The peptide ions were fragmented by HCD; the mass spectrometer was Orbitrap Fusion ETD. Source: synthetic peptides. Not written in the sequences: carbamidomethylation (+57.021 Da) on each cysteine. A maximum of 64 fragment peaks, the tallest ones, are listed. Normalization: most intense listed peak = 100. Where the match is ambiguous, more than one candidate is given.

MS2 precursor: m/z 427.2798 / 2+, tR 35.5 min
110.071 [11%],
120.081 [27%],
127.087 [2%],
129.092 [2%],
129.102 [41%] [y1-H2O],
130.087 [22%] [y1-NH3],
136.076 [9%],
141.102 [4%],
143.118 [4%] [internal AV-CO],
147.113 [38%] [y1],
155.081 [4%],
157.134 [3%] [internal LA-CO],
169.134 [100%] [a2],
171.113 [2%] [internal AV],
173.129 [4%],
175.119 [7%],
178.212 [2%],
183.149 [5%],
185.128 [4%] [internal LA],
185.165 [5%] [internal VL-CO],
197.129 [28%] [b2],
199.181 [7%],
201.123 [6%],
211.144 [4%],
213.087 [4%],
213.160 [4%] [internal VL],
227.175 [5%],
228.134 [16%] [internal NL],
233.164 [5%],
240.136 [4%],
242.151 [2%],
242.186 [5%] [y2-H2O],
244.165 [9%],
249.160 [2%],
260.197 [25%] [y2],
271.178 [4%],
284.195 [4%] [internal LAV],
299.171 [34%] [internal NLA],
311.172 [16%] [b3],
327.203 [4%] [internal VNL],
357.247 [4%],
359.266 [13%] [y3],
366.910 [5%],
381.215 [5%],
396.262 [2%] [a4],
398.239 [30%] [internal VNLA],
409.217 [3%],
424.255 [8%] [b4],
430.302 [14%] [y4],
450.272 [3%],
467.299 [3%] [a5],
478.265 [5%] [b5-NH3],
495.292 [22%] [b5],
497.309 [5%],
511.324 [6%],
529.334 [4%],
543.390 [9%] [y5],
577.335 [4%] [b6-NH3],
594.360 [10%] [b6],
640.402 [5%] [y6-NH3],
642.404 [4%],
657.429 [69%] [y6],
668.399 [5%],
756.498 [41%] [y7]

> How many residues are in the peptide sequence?
A total of 8 residues.

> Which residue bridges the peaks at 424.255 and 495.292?
gap=71.037; residue=alanine (A); residue mass=71.037

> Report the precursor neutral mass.
Result 852.545 Da; calc: (m/z − 1.00728) × 2.

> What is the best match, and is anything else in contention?
PVNLAVLK (98%)

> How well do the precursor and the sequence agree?
The error is +2.1 ppm relative to the theoretical m/z of 427.2789.

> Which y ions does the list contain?
y1, y2, y3, y4, y5, y6 and y7.